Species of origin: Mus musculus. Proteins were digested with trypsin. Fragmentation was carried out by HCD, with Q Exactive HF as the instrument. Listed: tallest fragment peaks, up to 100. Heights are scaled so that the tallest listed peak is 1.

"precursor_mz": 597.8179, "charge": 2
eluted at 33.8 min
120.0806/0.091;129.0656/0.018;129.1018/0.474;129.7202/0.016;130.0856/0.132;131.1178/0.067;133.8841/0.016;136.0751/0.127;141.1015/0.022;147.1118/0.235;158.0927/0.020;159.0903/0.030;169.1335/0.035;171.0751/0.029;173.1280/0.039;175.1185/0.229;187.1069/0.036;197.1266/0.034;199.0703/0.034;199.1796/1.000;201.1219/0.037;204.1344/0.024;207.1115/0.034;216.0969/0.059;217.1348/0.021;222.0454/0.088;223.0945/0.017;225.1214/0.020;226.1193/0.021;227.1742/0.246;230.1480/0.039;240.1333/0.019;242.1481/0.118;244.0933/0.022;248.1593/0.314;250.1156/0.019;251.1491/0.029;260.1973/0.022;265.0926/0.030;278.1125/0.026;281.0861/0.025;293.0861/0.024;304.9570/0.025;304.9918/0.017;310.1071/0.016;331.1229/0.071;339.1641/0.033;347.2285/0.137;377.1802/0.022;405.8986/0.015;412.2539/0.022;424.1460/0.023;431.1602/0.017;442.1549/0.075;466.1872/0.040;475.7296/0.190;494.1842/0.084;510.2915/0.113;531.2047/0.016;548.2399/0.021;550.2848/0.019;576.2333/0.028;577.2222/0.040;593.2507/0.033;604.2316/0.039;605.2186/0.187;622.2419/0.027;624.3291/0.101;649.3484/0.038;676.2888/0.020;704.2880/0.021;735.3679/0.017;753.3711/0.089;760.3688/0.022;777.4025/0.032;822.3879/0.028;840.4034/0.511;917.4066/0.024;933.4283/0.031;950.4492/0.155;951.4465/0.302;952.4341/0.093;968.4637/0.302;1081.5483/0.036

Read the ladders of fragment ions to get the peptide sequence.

With a charge of 2+, the precursor at m/z 597.8179 amounts to 1193.621 Da as a neutral molecule.

y-ion series, C-terminus onward, starting at 19.018 (water plus a proton):
y1 147.1118: +128.0940 = K
y2 248.1593: +101.0475 = T
y3 347.2285: +99.0692 = V
y4 510.2915: +163.0630 = Y
y5 624.3291: +114.0376 = N
y6 753.3711: +129.0420 = E
y7 840.4034: +87.0323 = S
y8 968.4637: +128.0603 = Q
y9 1081.5483: +113.0846 = L/I
Remaining mass between the last y ion and MH+: 113.08 = L/I

Result: LLQSENYVTK, 1193.629 Da (calculated). The ladders do not distinguish L from I.

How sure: 0.99
Peak identities:
y1-H2O 129.1018
y1-NH3 130.0856
immonium Y 136.0751
y1 147.1118
internal VT-CO 173.1280
a2 199.1796
internal VT 201.1219
internal QS 216.0969
b2 227.1742
y2-H2O 230.1480
internal LQ 242.1481
internal EN 244.0933
y2 248.1593
internal NY-CO 250.1156
internal NY 278.1125
internal SEN 331.1229
y3 347.2285
internal NYV 377.1802
y8-H2O^2 475.7296
internal SENY 494.1842
y4 510.2915
y5 624.3291
y6-H2O 735.3679
y6 753.3711
y7-H2O 822.3879
y7 840.4034
y8-H2O 950.4492
y8-NH3 951.4465
y8 968.4637
y9 1081.5483